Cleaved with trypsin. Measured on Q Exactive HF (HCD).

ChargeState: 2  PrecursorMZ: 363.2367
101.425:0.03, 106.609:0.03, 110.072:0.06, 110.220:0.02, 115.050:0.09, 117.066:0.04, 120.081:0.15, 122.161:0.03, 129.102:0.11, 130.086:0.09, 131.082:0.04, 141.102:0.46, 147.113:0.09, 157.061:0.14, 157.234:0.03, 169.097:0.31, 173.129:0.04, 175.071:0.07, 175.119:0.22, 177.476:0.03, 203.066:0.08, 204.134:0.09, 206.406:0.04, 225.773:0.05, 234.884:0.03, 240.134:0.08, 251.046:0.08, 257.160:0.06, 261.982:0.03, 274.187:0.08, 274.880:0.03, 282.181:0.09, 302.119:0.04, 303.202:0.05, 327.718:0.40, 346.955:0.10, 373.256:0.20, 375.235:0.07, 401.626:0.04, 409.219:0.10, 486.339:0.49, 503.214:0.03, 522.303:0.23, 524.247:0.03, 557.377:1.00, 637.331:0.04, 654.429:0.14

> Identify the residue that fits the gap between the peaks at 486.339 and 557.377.
Spacing 71.038 -> alanine (A), residue mass 71.037.

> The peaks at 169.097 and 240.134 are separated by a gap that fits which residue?
The distance between the peaks is 71.037, which fits the residue mass of alanine (A), 71.037.

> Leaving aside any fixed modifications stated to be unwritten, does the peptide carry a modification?
Negative.

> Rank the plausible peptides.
{"APALVVR": 0.99}

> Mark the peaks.
175.119 (y1) | 274.187 (y2) | 373.256 (y3) | 486.339 (y4) | 557.377 (y5) | 654.429 (y6) | 327.718 (y6^2) | 169.097 (b2) | 240.134 (b3) | 257.160 (y2-NH3) | 141.102 (a2) | 282.181 (internal PAL)

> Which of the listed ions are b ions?
b2 and b3.

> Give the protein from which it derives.
Uncharacterized protein (At5g62140, A0A654GDA3, Arabidopsis thaliana), residues 168 to 174 (shared; other genes: 1).

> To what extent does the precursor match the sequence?
Calculated m/z: 363.2371; error: -1.0 ppm.